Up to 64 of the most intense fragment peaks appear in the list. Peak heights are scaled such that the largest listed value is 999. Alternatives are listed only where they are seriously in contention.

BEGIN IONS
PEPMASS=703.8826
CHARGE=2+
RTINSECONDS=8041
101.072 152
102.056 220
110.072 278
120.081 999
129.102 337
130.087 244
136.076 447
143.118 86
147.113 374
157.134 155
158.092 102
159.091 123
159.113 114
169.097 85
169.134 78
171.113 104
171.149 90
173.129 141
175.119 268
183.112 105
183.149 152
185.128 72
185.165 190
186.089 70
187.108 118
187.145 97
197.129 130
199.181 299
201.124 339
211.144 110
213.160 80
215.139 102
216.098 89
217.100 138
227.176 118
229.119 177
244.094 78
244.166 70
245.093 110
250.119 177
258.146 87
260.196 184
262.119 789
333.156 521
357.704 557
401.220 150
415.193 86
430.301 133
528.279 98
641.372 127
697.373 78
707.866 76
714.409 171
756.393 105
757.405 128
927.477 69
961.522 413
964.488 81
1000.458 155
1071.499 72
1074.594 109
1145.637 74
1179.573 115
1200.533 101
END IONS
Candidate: FNAISDESLGLLK (near certain)
Molecular formula: C63H103N15O21; Bond coverage: 6 of 12; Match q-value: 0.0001; Taxon: Caenorhabditis elegans; Observed mass: 1405.751 Da
Peak assignments: F immonium = 120.08, b2 = 262.12, b3 = 333.16, y9 = 961.52, y1 = 147.11, y1-H2O = 129.10, y1-NH3 = 130.09, E immonium = 102.06, y2 = 260.20, y4 = 430.30, b2-NH3 = 245.09, y10 = 1074.59, internal-SLG = 258.15, y11 = 1145.64

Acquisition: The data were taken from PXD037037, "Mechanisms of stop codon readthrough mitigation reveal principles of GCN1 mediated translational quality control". Species listed for the study: Caenorhabditis elegans and Homo sapiens. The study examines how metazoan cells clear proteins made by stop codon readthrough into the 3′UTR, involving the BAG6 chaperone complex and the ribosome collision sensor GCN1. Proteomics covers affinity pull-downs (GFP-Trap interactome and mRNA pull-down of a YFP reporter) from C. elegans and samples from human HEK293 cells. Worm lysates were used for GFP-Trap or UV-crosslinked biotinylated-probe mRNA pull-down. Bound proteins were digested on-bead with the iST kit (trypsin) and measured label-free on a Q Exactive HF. Cleaved with trypsin. Mass spectrometer: Q Exactive HF. Fragmentation method: HCD.